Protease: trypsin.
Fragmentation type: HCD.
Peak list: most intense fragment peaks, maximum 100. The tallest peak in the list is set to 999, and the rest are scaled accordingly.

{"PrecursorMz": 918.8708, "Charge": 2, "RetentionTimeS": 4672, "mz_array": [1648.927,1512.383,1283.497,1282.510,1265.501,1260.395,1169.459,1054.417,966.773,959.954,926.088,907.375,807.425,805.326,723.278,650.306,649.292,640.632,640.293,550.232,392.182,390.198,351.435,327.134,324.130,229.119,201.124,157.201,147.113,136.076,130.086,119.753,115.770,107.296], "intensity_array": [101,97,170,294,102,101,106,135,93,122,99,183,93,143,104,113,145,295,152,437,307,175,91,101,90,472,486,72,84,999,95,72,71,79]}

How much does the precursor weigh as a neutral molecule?
1835.727 Da, i.e. (m/z − 1.00728) × 2.

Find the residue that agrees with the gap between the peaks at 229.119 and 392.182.
Gap 163.063: tyrosine (Y), residue mass 163.063.

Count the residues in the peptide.
15 residues in total.

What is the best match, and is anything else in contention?
DIYYNNM[Oxidation]EEVC[Carbamidomethyl]GGEK
Est. probability: 99%
Not ruled out: -

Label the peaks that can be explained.
136.076 imm Y, 201.124 a2, 229.119 b2, 550.232 y5, 392.182 b3, 1282.510 y11, 907.375 y8, 390.198 y4, 649.292 y6, 1054.417 y9, 723.278 y12 2+, 1265.501 y11-NH3, 327.134 internal-YY, 130.086 y1-NH3, 147.113 y1